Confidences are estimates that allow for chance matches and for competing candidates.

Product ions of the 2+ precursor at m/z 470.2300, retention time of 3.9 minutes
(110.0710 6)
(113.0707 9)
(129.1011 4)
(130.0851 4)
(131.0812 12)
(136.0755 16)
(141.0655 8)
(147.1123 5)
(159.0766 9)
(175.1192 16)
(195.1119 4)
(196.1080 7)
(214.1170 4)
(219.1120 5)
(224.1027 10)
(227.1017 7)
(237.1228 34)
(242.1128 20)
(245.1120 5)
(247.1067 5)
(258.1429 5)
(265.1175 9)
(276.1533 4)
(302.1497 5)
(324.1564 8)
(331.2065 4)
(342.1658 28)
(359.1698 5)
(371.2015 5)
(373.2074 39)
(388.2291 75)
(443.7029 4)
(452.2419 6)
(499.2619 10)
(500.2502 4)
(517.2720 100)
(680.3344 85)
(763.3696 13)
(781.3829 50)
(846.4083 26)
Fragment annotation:
y(5): 517.2720
y(6): 680.3344
y(4): 388.2291
y(7): 781.3829
int. TY-CO: 237.1228
b(3)-H2O: 242.1128
imm(Y): 136.0755
y(1): 175.1192
y(7)-H2O: 763.3696
a(2): 131.0812
y(5)-H2O: 499.2619
int. TY: 265.1175
b(2): 159.0766
b(2)-H2O: 141.0655
y(4)-NH3: 371.2015
int. TY-H2O: 247.1067
int. GGV: 214.1170
y(5)-NH3: 500.2502
y(3): 331.2065
Leading candidate: GTTYEGGVR
Chance of being right: 99%
Also possible: n/a
Precursor mass error: -0.3 ppm
Backbone bonds with an ion: 6 of 8
Observed mass: 938.445 Da

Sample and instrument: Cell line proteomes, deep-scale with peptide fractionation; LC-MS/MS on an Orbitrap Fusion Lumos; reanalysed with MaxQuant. The proteins had been digested by trypsin. Mass spectrometer used: Orbitrap Fusion Lumos.